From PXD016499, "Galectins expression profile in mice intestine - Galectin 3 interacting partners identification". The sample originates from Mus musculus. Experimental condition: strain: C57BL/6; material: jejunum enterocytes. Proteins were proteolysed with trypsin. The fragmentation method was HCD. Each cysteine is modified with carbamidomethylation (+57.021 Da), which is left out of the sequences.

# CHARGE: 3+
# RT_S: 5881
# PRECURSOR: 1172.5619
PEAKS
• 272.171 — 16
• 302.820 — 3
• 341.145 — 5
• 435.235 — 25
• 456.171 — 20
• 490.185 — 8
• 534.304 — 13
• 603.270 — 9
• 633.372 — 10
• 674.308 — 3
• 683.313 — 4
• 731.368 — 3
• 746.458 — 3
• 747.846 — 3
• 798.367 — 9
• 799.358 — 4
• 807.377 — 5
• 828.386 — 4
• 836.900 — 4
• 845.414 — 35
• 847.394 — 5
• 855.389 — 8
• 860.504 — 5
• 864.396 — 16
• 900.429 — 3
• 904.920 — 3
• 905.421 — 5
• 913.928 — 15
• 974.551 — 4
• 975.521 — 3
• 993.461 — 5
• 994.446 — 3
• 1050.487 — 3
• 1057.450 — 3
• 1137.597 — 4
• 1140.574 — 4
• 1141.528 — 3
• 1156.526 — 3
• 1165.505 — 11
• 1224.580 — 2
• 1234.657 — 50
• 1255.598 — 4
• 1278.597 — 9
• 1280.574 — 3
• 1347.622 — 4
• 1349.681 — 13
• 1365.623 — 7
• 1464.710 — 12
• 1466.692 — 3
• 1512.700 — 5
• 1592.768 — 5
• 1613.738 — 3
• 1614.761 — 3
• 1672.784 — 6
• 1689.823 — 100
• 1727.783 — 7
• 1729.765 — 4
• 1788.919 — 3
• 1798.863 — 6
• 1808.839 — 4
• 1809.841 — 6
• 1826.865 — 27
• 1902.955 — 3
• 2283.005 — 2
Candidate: not identified
Neutral mass: 3514.664 Da